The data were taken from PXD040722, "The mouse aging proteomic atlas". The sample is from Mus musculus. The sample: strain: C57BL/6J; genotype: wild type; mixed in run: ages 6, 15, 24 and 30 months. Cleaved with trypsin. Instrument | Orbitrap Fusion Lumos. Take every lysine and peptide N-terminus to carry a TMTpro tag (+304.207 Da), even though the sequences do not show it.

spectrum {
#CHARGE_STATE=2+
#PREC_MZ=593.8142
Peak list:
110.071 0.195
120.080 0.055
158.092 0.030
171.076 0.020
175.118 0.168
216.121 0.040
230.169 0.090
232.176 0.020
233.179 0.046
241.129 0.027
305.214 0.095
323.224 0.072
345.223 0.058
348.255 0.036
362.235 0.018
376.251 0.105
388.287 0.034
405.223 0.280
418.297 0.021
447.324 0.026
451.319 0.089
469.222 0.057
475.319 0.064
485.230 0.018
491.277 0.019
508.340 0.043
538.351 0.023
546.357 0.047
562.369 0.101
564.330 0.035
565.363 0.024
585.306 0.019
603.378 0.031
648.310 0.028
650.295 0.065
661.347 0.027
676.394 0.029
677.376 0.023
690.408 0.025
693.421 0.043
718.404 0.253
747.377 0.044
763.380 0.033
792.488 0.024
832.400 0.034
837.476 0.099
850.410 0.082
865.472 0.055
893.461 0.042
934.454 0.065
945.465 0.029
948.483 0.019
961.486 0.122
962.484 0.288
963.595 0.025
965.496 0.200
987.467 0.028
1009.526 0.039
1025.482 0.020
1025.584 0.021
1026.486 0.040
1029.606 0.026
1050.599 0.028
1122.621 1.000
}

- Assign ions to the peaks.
  175.118 = y1; 469.222 = y3; 376.251 = b1; 475.319 = b2; 546.357 = b3; 603.378 = b4; 718.404 = b5; 865.472 = b6; 158.092 = y1-NH3; 405.223 = y3-CH4SO; 648.310 = y6-CH4SO; 747.377 = y7-CH4SO; 348.255 = a1; 447.324 = a2; 690.408 = a5; 837.476 = a6; 120.080 = immonium F; 305.214 = cleaved tag

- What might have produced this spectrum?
  AVAGDFM(ox)R, probability 0.99